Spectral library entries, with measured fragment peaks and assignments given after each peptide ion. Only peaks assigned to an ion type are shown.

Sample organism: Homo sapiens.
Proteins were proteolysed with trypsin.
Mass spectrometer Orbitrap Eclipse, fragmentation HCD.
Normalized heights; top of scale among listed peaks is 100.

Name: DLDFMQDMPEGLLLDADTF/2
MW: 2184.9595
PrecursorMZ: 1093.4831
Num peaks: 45
120.080 34 imm. F
166.086 29 y1
187.071 16 int EG
189.087 17 int DT-28
199.180 11 int LL-28
201.123 38 a2
217.081 41 int DT
227.103 14 int PE
227.175 12 int LL
229.118 51 b2
235.107 12 int DF-28
244.092 14 int QD
249.123 15 y2-18
263.102 14 int DF
267.133 67 y2
284.124 23 int PEG
284.196 11 int GLL
288.116 14 int ADT
302.098 19 int DAD
342.202 21 int LLD
344.144 100 b3
364.149 22 y3-18
375.131 37 int MQD
382.160 25 y3
394.142 14 int DFM
397.210 31 int PEGL
403.145 34 int DADT
415.180 21 int LDAD
435.186 13 y4-18
463.216 19 a4
491.212 50 b4
510.293 42 int PEGLL
522.199 22 int DFMQ
550.215 16 y5-18
622.252 35 b5
623.375 35 int PEGLLL
663.297 14 y6-18
750.311 18 b6
847.332 12 b7-18
865.334 42 b7
996.374 32 b8
1172.571 24 y11-18
1190.593 43 y11
1279.504 15 b11
1392.566 12 b12
Confidence in the match: high